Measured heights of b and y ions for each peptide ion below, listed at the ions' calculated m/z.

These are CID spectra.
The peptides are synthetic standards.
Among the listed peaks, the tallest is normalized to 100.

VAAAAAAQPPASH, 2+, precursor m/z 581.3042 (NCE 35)
242.150 <2%> = b3
313.187 <3%> = b4
384.224 <8%> = b5
411.199 <2%> = y4
455.261 <17%> = b6
460.733 <1%> = y10^2
496.251 <5%> = y11^2
508.251 <100%> = y5
526.298 <20%> = b7
636.310 <15%> = y6
654.357 <69%> = b8
707.347 <22%> = y7
751.410 <1%> = b9
778.384 <17%> = y8
849.421 <9%> = y9
920.458 <2%> = y10

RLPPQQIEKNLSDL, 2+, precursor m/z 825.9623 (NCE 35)
270.192 <11%> = b2
334.161 <2%> = y3
367.245 <1%> = b3
447.245 <1%> = y4
481.775 <2%> = b8^2
545.822 <4%> = b9^2
561.288 <2%> = y5
592.357 <6%> = b5
594.317 <14%> = y10^2
602.844 <15%> = b10^2
642.843 <2%> = y11^2
659.385 <21%> = b11^2
689.383 <14%> = y6
691.370 <1%> = y12^2
702.902 <12%> = b12^2
720.415 <13%> = b6
760.415 <100%> = b13^2
818.425 <3%> = y7
833.499 <15%> = b7
931.509 <2%> = y8
962.542 <33%> = b8
1059.568 <1%> = y9
1090.637 <28%> = b9
1187.627 <2%> = y10
1204.680 <4%> = b10
1284.679 <1%> = y11
1317.764 <1%> = b11
1381.732 <14%> = y12

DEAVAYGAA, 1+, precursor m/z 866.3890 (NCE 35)
316.114 <1%> = b3
381.177 <2%> = y4
415.182 <1%> = b4
452.214 <7%> = y5
486.219 <8%> = b5
551.282 <2%> = y6
622.320 <1%> = y7
649.283 <30%> = b6
706.304 <16%> = b7
777.341 <100%> = b8

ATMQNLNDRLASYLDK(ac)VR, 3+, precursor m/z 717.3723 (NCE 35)
274.187 <9%> = y2
304.133 <8%> = b3
418.237 <7%> = y6^2
432.191 <12%> = b4
444.293 <21%> = y3
461.753 <12%> = y7^2
497.272 <10%> = y8^2
522.748 <18%> = b9^2
546.234 <19%> = b5
559.320 <98%> = y4
579.290 <37%> = b10^2
614.809 <72%> = b11^2
631.864 <23%> = y10^2
658.325 <33%> = b12^2
659.318 <29%> = b6
672.404 <100%> = y5
689.378 <88%> = y11^2
739.856 <20%> = b13^2
746.399 <47%> = y12^2
773.361 <13%> = b7
796.398 <43%> = b14^2
802.941 <35%> = y13^2
835.467 <43%> = y6
853.912 <7%> = b15^2
859.963 <67%> = y14^2
888.388 <19%> = b8
922.499 <91%> = y7
923.992 <61%> = y15^2
938.965 <42%> = b16^2
988.499 <41%> = b17^2
989.512 <63%> = y16^2
993.536 <33%> = y8
1040.036 <3%> = y17^2
1044.489 <13%> = b9
1106.620 <5%> = y9
1157.573 <9%> = b10
1228.610 <9%> = b11
1262.722 <3%> = y10
1315.642 <3%> = b12
1478.706 <2%> = b13

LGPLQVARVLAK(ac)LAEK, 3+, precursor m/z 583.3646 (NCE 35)
276.155 <4%> = y2
347.193 <9%> = y3
418.261 <13%> = b8^2
460.277 <9%> = y4
467.795 <39%> = b9^2
509.308 <4%> = b5
524.337 <39%> = b10^2
535.340 <13%> = y9^2
559.856 <22%> = b11^2
570.859 <35%> = y10^2
608.377 <4%> = b6
620.393 <48%> = y11^2
630.382 <22%> = y5
644.909 <39%> = b12^2
684.422 <100%> = y12^2
701.419 <78%> = y6
736.969 <13%> = b14^2
740.964 <26%> = y13^2
789.490 <87%> = y14^2
801.490 <13%> = b15^2
814.503 <13%> = y7
818.001 <83%> = y15^2
913.572 <4%> = y8
934.583 <9%> = b9

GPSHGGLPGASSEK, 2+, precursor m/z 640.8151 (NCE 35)
276.155 <2%> = y2
363.187 <4%> = y3
379.172 <12%> = b4
416.209 <1%> = b10^2
436.194 <8%> = b5
450.219 <10%> = y4
493.215 <6%> = b6
503.241 <2%> = b12^2
520.262 <68%> = y11^2
521.257 <29%> = y5
563.778 <20%> = y12^2
567.762 <3%> = b13^2
578.278 <12%> = y6
606.299 <58%> = b7
612.304 <7%> = y13^2
675.331 <100%> = y7
703.352 <2%> = b8
760.374 <2%> = b9
788.415 <9%> = y8
831.411 <11%> = b10
845.436 <30%> = y9
902.458 <91%> = y10
918.443 <6%> = b11
1005.475 <3%> = b12
1039.517 <10%> = y11
1126.549 <9%> = y12
1134.517 <12%> = b13

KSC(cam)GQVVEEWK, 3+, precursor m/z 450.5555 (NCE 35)
147.113 <2%> = y1
216.134 <2%> = b2
281.126 <17%> = b5^2
296.142 <6%> = y4^2
330.660 <33%> = b6^2
333.192 <5%> = y2
345.676 <55%> = y5^2
376.165 <2%> = b3
380.195 <78%> = b7^2
395.211 <16%> = y6^2
433.186 <13%> = b4
444.716 <5%> = b8^2
462.235 <10%> = y3
487.751 <2%> = y8^2
509.237 <5%> = b9^2
561.245 <34%> = b5
567.766 <2%> = y9^2
591.277 <100%> = y4
602.277 <7%> = b10^2
611.282 <2%> = y10^2
660.313 <52%> = b6
690.346 <56%> = y5
759.382 <5%> = b7
789.414 <12%> = y6

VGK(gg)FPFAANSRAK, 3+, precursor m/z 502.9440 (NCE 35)
157.097 <2%> = b2
288.167 <4%> = y5^2
322.182 <1%> = b5^2
323.685 <12%> = y6^2
359.204 <8%> = y7^2
374.251 <2%> = y3
395.716 <2%> = b6^2
399.235 <29%> = b3
431.235 <3%> = b7^2
432.738 <5%> = y8^2
461.283 <7%> = y4
466.753 <6%> = b8^2
481.264 <23%> = y9^2
546.303 <16%> = b4
554.799 <100%> = y10^2
575.326 <21%> = y5
643.356 <2%> = b5
645.341 <2%> = b11^2
646.363 <16%> = y6
675.867 <41%> = y11^2
680.860 <6%> = b12^2
704.378 <66%> = y12^2
717.400 <12%> = y7
790.425 <4%> = b6
861.462 <5%> = b7
864.469 <2%> = y8
932.499 <1%> = b8
961.521 <2%> = y9

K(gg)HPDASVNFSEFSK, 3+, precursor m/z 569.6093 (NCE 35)
234.145 <8%> = y2
296.646 <3%> = b4^2
299.148 <3%> = y5^2
332.164 <1%> = b5^2
372.682 <9%> = y6^2
375.680 <13%> = b6^2
380.204 <21%> = b2
381.213 <10%> = y3
425.214 <62%> = b7^2
429.703 <25%> = y7^2
477.257 <5%> = b3
479.237 <13%> = y8^2
482.236 <76%> = b8^2
510.256 <17%> = y4
522.753 <5%> = y9^2
555.770 <80%> = b9^2
558.272 <100%> = y10^2
592.284 <3%> = b4
597.288 <61%> = y5
599.286 <14%> = b10^2
615.786 <3%> = y11^2
663.321 <11%> = b5
664.312 <47%> = y12^2
732.841 <18%> = y13^2
737.341 <12%> = b12^2
744.356 <46%> = y6
750.353 <21%> = b6
780.857 <14%> = b13^2
849.421 <24%> = b7
858.399 <68%> = y7
957.468 <3%> = y8
963.464 <3%> = b8

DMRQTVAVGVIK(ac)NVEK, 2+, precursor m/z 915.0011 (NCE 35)
375.224 <2%> = y3
489.267 <5%> = y4
632.282 <1%> = b5
659.372 <9%> = y5
713.917 <1%> = y13^2
727.893 <2%> = b13^2
731.350 <6%> = b6
772.456 <8%> = y6
777.427 <3%> = b14^2
791.967 <4%> = y14^2
802.388 <8%> = b7
841.948 <2%> = b15^2
857.488 <100%> = y15^2
871.525 <4%> = y7
901.456 <16%> = b8
928.546 <9%> = y8
958.477 <3%> = b9
1027.615 <5%> = y9
1057.546 <11%> = b10
1098.652 <7%> = y10
1170.630 <14%> = b11
1197.720 <2%> = y11
1298.768 <2%> = y12
1340.735 <10%> = b12
1426.826 <2%> = y13
1454.778 <4%> = b13
1553.847 <6%> = b14
1682.889 <5%> = b15

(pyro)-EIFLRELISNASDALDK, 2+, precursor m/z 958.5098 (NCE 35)
372.192 <4%> = b3
375.224 <10%> = y3
446.261 <39%> = y4
460.720 <12%> = y9^2
485.276 <3%> = b4
498.797 <1%> = b8^2
517.262 <2%> = y10^2
561.288 <9%> = y5
573.804 <2%> = y11^2
599.335 <3%> = b10^2
634.854 <9%> = b11^2
641.377 <12%> = b5
648.320 <14%> = y6
678.370 <2%> = b12^2
716.376 <4%> = y13^2
719.357 <12%> = y7
735.883 <1%> = b13^2
770.420 <17%> = b6
771.402 <9%> = b14^2
772.918 <7%> = y14^2
827.944 <2%> = b15^2
833.400 <10%> = y8
846.452 <8%> = y15^2
883.504 <43%> = b7
885.457 <7%> = b16^2
902.994 <6%> = y16^2
920.432 <48%> = y9
996.588 <100%> = b8
1033.516 <14%> = y10
1083.620 <18%> = b9
1146.600 <8%> = y11
1197.663 <20%> = b10
1268.700 <20%> = b11
1275.643 <7%> = y12
1355.732 <12%> = b12
1431.744 <2%> = y13
1470.759 <66%> = b13
1541.796 <23%> = b14
1544.828 <2%> = y14
1654.880 <23%> = b15
1769.907 <28%> = b16